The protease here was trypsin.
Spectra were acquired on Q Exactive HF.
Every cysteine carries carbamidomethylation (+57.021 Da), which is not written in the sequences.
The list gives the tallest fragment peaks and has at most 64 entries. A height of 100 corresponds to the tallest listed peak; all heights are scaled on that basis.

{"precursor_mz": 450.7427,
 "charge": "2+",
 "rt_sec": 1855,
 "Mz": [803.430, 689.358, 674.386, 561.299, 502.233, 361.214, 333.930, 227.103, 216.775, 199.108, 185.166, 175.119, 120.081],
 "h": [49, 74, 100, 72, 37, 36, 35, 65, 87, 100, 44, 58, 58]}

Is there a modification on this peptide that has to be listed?
None.

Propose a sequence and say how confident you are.
PELAEVSR - 0.99

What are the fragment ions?
| m/z | ion |
|---|---|
| 175.12 | y1 |
| 199.11 | a2 |
| 227.10 | b2 |
| 361.21 | y3 |
| 561.30 | y5 |
| 674.39 | y6 |
| 803.43 | y7 |

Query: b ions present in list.
b2.

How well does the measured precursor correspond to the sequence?
Theoretical m/z 450.7429; mass error -0.4 ppm.